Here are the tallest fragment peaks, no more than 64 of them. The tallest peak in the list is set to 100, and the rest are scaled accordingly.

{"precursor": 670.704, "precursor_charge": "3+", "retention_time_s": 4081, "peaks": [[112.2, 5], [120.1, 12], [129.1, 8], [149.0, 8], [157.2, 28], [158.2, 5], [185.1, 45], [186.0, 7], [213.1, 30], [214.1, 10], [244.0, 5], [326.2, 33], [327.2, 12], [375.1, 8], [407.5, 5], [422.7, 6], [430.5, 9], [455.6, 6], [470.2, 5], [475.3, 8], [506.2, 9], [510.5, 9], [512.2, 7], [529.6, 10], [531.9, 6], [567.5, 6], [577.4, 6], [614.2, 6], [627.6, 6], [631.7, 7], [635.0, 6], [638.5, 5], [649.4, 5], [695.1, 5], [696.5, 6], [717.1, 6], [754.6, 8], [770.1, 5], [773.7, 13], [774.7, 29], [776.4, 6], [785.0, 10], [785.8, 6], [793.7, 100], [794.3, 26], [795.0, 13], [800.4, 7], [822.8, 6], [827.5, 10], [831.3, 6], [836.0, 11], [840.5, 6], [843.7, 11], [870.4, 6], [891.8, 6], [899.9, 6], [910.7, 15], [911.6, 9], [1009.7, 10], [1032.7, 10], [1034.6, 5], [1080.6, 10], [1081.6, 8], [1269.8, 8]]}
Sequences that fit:
* VIIVPGYGMAVAQAQHSLR [confident]
Share of listed intensity explained: 41%
Cleavages seen: 7 of 18
Protein's organism: Methylorubrum extorquens
Order taken from the database: V1-I2, P5-Y7, G8-M9, V11-Q15, H16-R19
What each peak is: 512.2: y4, 1009.7: y9, 1080.6: y10, 635.0: y12 2+, 793.7: y15 2+, 529.6: y15 3+, 213.1: b2, 326.2: b3, 157.2: y1-H2O, 531.9: y10-H2O 2+, 577.4: b12-H2O 2+, 185.1: a2, 1081.6: y10 isotope

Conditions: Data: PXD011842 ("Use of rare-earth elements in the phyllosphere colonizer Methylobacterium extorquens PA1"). Source organism: Methylorubrum extorquens PA1. Protein cleavage by trypsin. How were the spectra acquired? On Orbitrap Fusion, using HCD. Low-resolution MS/MS; allow 0.5 m/z on fragment masses.